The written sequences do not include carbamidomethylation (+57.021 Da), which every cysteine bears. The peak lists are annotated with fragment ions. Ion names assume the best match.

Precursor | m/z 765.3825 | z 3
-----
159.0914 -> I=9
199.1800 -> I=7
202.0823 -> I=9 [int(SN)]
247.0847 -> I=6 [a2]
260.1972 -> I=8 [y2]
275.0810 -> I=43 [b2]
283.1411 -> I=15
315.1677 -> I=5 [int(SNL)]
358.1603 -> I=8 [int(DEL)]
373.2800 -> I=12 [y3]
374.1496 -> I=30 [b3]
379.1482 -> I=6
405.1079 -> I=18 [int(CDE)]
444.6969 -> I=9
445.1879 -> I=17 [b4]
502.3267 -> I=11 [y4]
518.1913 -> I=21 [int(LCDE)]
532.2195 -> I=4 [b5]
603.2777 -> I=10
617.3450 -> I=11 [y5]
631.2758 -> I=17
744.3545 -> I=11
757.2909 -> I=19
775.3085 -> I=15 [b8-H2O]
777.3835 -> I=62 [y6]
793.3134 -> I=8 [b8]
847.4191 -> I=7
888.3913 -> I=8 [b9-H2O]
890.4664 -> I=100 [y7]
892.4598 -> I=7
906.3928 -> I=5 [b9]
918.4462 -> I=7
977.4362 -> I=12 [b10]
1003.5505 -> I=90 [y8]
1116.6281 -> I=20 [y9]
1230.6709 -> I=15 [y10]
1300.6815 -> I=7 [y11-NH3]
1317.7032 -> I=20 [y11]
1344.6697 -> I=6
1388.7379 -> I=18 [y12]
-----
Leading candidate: NCVASSSSIASNLLLCDELLK
Reliability: 99%
Modified residues: only the fixed ones
Molecular formula: C95H164N26O35S2
Precursor error: -1.6 ppm
Cleavages seen: 16 of 20
Neutral mass: 2293.126 Da
Order not fixed by the main ion series: N1-C2, L20-K21

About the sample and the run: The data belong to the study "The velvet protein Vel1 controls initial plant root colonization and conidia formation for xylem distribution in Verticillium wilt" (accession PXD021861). Sample organism: Verticillium dahliae JR2. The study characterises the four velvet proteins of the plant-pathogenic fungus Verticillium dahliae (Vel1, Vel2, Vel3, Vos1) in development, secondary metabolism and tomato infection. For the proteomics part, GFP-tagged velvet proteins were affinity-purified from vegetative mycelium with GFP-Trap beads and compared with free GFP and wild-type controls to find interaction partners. Experimental condition: strain: JR2; material: mycelium; medium: potato dextrose medium; time: 72 h growth; extract: GFP-Trap affinity pull-down. Peptides were produced with trypsin as the protease. Instrument | Q Exactive HF. Fragment m/z values are singly charged equivalents where a charge could be assigned, and as recorded otherwise.